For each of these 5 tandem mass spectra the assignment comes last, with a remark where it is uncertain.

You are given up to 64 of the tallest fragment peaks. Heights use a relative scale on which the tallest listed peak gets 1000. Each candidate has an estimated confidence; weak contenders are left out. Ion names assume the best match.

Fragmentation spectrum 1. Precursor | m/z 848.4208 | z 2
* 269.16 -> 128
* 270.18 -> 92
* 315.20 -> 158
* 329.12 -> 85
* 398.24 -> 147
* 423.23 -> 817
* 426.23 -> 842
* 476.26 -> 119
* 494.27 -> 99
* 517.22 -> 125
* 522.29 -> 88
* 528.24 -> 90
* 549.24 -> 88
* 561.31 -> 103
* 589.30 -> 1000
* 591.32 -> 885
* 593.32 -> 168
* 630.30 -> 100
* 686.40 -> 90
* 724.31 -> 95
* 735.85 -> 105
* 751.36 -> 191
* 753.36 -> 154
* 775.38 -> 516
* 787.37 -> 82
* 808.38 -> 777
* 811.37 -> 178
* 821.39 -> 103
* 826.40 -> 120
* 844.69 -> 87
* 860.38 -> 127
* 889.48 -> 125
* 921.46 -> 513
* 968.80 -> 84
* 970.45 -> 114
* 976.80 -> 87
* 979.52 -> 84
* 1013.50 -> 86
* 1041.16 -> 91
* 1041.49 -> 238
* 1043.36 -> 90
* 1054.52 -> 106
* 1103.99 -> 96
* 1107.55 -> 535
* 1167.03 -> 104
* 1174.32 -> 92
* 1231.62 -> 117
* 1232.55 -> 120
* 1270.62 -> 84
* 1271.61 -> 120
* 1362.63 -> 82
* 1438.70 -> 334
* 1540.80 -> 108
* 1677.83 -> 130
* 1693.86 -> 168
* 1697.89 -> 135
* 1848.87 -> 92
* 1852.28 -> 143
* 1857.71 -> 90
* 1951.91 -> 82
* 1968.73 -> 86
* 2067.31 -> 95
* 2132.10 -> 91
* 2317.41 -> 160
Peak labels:
  269.16 y2
  270.18 a3
  398.24 a4
  423.23 y4
  426.23 b4
  494.27 y5
  549.24 internal-AQYW
  589.30 b5
  591.32 y6
  751.36 y7
  775.38 b6
  808.38 y8
  921.46 y9
  1107.55 y10
  1270.62 y11
Ranked matches:
  [Delta:H(2)C(2)]-SIAQYWLGC[Carbamidomethyl]PAPGHL | very likely
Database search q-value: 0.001
Organism: Homo sapiens

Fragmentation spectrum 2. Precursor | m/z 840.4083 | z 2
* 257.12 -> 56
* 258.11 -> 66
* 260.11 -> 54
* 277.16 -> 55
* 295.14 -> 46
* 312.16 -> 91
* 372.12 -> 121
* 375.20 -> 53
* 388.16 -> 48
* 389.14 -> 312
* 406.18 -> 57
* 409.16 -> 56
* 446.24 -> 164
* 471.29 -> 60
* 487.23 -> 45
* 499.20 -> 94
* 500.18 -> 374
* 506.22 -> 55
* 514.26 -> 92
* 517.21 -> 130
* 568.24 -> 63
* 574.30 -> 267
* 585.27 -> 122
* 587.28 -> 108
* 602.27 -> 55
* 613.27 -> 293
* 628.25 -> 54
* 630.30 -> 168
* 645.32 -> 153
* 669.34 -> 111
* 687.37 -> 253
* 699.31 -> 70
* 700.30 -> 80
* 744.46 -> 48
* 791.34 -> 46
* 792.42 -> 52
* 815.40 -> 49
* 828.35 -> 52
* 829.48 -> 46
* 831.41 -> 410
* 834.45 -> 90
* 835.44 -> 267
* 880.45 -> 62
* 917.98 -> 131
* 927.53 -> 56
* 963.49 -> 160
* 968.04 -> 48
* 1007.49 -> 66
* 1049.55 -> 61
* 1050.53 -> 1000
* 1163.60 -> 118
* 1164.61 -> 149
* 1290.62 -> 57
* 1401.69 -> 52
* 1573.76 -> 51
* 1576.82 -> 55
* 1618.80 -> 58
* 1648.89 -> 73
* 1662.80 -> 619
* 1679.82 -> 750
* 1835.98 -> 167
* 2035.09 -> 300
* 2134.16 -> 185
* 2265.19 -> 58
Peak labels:
  260.11 b2
  372.12 b3-NH3
  375.20 y3
  389.14 b3
  446.24 y4
  499.20 b4-H2O
  500.18 b4-NH3
  517.21 b4
  574.30 y5
  613.27 b5-NH3
  630.30 b5
  687.37 y6
  699.31 b6-H2O
  700.30 b6-NH3
  828.35 b7-H2O
  831.41 precursor-H2O++
  834.45 y7
  963.49 y8
  1050.53 y9
  1163.60 y10
  1679.82 precursor
Ranked matches:
  QMEQISQ[Deamidated]FLQAAER | very likely
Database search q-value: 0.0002
Organism: Homo sapiens

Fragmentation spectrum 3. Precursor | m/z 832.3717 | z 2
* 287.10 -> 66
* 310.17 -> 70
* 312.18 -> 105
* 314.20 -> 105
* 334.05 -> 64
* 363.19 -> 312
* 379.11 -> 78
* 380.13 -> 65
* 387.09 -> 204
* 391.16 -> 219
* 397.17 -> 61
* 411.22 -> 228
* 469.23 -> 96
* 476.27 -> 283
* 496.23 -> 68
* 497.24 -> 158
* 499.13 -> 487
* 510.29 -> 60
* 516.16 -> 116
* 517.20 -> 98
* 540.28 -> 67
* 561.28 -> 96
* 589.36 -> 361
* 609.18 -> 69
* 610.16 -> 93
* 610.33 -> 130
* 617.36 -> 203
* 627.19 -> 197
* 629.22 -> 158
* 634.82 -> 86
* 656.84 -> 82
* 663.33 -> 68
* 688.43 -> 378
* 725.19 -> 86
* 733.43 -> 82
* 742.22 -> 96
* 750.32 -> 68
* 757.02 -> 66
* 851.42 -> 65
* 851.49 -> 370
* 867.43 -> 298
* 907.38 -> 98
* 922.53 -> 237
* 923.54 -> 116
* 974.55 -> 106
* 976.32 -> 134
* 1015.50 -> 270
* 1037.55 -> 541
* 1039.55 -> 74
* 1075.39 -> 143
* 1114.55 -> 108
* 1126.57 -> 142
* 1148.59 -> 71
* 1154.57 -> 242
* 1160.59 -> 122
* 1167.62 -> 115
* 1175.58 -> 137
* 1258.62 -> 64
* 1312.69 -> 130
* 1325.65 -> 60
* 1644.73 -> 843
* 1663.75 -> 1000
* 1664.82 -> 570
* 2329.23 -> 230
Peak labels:
  334.05 b2-H2O
  363.19 y3
  476.27 y4
  499.13 b3
  589.36 y5
  609.18 b4-H2O
  610.16 b4-NH3
  627.19 b4
  656.84 y11++
  688.43 y6
  725.19 b5-NH3
  742.22 b5
  851.49 y7
  922.53 y8
  976.32 b7
  1037.55 y9
  1075.39 b8
  1148.59 y10-NH3
  1312.69 y11
  1663.75 precursor
Ranked matches:
  C[Cysteinyl]EFQDAYVLLSEK | very likely
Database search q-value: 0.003
Organism: Homo sapiens

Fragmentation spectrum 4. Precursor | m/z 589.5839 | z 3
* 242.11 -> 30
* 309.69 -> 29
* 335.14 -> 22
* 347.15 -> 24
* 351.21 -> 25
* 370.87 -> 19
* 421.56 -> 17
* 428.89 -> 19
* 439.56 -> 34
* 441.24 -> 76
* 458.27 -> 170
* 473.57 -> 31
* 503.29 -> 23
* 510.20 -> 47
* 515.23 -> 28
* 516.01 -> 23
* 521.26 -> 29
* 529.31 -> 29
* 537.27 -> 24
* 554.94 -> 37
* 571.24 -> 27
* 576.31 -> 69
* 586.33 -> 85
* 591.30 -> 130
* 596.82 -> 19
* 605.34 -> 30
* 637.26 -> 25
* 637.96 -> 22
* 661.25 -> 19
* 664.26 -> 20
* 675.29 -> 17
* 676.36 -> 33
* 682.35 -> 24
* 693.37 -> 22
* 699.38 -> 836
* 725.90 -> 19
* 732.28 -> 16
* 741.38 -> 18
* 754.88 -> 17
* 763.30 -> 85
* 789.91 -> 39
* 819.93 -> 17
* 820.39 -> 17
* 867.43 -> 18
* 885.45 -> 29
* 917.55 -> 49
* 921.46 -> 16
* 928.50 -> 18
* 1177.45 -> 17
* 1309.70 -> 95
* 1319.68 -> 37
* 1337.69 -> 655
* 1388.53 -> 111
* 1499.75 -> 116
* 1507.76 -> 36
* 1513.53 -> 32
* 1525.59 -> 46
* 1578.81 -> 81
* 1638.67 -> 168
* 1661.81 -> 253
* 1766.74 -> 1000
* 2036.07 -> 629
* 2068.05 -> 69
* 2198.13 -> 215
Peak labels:
  515.23 y7++
  637.26 y9++
  763.30 y11++
  1388.53 y10
  1525.59 y11
  1638.67 y12
  1766.74 precursor
Ranked matches:
  GALHDEN[Deamidated]TC[Carbamidomethyl]NRYC[Carbamidomethyl]R | long shot
  GALHDENTC[Carbamidomethyl]N[Deamidated]RYC[Carbamidomethyl]R | long shot
Localization is not certain.

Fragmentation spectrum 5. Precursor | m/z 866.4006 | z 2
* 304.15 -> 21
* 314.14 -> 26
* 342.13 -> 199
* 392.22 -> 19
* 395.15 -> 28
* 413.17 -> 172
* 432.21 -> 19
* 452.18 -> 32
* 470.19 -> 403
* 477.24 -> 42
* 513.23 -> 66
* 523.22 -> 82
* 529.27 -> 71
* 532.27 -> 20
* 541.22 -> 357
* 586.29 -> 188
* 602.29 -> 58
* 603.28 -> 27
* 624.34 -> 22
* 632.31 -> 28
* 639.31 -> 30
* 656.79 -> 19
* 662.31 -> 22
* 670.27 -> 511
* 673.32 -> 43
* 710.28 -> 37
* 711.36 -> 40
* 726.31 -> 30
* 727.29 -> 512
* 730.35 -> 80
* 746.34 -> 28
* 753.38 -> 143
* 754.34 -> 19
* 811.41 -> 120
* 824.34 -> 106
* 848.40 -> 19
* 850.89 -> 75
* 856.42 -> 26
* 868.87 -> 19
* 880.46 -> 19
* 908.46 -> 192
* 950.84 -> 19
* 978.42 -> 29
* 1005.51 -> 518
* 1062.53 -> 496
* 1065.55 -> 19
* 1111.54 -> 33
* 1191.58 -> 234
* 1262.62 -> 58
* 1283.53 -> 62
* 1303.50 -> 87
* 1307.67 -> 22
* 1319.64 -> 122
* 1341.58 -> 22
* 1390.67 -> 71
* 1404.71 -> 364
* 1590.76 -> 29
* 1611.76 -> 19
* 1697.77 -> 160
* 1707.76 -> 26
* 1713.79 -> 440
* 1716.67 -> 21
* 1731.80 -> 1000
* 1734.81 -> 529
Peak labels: -
Ranked matches: none found

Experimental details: This sample is of Homo sapiens origin. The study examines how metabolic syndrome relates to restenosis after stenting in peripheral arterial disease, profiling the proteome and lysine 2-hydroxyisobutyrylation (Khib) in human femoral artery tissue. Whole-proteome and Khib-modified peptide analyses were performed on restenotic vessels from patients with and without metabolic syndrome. Proteolytic enzyme: trypsin. Run on timsTOF Pro. The software merged each recognised isotope cluster into one peak at charge 1.